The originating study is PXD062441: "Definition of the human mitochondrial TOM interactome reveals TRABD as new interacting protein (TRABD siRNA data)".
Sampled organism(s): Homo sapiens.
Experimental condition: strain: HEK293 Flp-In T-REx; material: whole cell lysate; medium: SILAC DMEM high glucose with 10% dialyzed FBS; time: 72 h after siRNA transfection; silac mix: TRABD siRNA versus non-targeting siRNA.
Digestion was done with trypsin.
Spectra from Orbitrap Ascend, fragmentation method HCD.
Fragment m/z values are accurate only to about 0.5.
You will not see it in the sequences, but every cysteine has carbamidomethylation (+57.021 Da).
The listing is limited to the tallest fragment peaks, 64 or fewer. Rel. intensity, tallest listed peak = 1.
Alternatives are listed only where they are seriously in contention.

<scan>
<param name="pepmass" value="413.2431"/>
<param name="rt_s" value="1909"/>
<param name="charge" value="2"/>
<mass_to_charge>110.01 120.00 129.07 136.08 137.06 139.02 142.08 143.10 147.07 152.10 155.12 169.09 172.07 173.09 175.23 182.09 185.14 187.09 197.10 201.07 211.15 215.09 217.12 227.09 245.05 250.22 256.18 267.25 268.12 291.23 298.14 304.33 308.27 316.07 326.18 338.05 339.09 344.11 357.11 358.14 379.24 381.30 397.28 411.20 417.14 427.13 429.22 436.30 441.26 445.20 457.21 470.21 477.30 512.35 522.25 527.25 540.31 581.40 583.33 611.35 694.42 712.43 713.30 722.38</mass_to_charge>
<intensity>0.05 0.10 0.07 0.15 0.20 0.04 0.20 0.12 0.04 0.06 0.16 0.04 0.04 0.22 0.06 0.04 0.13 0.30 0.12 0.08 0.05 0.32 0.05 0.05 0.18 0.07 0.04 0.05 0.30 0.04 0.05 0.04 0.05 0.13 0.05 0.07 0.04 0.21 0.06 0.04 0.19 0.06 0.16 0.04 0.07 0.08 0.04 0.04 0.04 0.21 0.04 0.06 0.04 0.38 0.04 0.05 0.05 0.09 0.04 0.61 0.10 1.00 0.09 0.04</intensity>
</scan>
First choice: ITVDELK[Label:13C(6)15N(2)] (0.90); LTVDELK[Label:13C(6)15N(2)] (0.05)
Modified residues: a heavy SILAC label on K7
Molecular formula: C30[13C]6H64N6[15N]2O13
Monoisotopic mass: 824.4735 Da
Intensity explained: 54%
Stretches of unproven order: none
Annotation, assuming the first:
137.06,y1-H2O
155.12,y1
187.09,a2
197.10,b2-H2O
215.09,b2
250.22,y2-H2O
268.12,y2
379.24,y3-H2O
397.28,y3
411.20,b4-H2O
429.22,b4
512.35,y4
540.31,b5-H2O
611.35,y5
694.42,y6-H2O
712.43,y6
713.30,y6 isotope